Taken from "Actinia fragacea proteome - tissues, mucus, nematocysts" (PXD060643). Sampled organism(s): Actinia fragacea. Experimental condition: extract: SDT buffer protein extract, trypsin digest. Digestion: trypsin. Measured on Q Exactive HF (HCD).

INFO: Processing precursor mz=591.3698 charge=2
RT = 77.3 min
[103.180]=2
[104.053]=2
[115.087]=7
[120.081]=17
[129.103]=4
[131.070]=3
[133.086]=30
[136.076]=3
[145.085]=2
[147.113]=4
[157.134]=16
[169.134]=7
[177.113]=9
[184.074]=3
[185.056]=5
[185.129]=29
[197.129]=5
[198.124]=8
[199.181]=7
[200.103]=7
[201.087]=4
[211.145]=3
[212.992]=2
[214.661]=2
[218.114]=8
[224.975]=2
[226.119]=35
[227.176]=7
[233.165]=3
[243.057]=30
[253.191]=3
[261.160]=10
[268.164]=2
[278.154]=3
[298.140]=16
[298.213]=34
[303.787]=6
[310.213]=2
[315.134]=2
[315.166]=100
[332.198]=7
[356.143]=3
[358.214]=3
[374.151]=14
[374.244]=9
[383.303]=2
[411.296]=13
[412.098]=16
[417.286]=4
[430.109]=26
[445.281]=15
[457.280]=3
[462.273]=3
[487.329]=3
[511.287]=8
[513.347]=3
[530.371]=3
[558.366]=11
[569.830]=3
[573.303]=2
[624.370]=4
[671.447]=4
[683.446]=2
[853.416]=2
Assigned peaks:
y2	218.114
y3	315.166
y5	511.287
y6	624.370
b2	185.129
b3	298.213
b4	411.296
b5	558.366
b6	671.447
y2-H2O	200.103
y2-NH3	201.087
y3-NH3	298.140
a2	157.134
a4	383.303
a5	530.371
int(PV-CO)	169.134
int(PV)	197.129
int(PQ-CO)	198.124
int(II-CO)	199.181
int(IP)	211.145
int(PQ)	226.119
int(II)	227.176
int(IF-CO)	233.165
int(IF)	261.160
int(IPV)	310.213
int(FIP)	358.214
int(IIF)	374.244
int(FIPV)	457.280
int(IIIF)	487.329
F immonium	120.081
Possible peptides:
  AIIIFIPVPQA: secure, 99%
PTMs: none
Elemental formula: C59H96N12O13
Calculated monoisotopic mass: 1180.7220 Da
Matched intensity: 62%
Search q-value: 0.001
Termini: one end was not made by the enzyme